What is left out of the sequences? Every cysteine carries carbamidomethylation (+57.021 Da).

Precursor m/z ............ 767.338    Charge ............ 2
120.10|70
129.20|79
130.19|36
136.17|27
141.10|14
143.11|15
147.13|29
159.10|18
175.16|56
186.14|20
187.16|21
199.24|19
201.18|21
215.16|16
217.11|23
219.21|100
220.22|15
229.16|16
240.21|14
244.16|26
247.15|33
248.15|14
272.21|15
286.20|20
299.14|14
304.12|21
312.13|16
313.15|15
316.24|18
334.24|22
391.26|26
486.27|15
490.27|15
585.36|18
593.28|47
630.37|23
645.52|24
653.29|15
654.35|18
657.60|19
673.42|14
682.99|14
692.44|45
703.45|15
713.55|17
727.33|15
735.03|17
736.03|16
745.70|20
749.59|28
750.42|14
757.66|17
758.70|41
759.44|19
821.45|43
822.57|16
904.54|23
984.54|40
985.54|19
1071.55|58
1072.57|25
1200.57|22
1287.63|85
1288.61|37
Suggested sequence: FVSESYEVSDTDR [99%]
Formula: C65H96N16O27 | Calculated monoisotopic mass: 1532.6631 Da | Explained intensity: 46% | Bond coverage: 9 of 12 | Measured neutral mass: 1532.661 Da
Explained peaks:
120.10|70 n/a
129.20|79 n/a
130.19|36 n/a
136.17|27 imm. Y
141.10|14 n/a
143.11|15 n/a
147.13|29 n/a
159.10|18 n/a
175.16|56 y1
186.14|20 n/a
187.16|21 n/a
199.24|19 n/a
201.18|21 n/a
215.16|16 n/a
217.11|23 n/a
219.21|100 a2
220.22|15 n/a
229.16|16 b2-H2O
240.21|14 n/a
244.16|26 n/a
247.15|33 b2
248.15|14 n/a
272.21|15 y2-H2O
286.20|20 n/a
299.14|14 n/a
304.12|21 n/a
312.13|16 n/a
313.15|15 n/a
316.24|18 b3-H2O
334.24|22 b3
391.26|26 y3
486.27|15 n/a
490.27|15 n/a
585.36|18 n/a
593.28|47 y5
630.37|23 n/a
645.52|24 n/a
653.29|15 n/a
654.35|18 n/a
657.60|19 n/a
673.42|14 n/a
682.99|14 n/a
692.44|45 y6
703.45|15 n/a
713.55|17 n/a
727.33|15 n/a
735.03|17 n/a
736.03|16 n/a
745.70|20 n/a
749.59|28 n/a
750.42|14 n/a
757.66|17 n/a
758.70|41 parent-H2O^2
759.44|19 n/a
821.45|43 y7
822.57|16 y7 iso1
904.54|23 n/a
984.54|40 y8
985.54|19 y8 iso1
1071.55|58 y9
1072.57|25 y9 iso1
1200.57|22 y10
1287.63|85 y11
1288.61|37 y11 iso1

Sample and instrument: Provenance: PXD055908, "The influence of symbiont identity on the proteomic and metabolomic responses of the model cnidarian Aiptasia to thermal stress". Species sampled: Exaiptasia diaphana. Conditions of this sample: material: host tissue fraction (symbionts removed). Digestion of the proteins employed trypsin. MS/MS on Orbitrap Fusion Lumos, fragmentation by HCD. Fragments were measured at unit resolution, so match them within 0.5 m/z.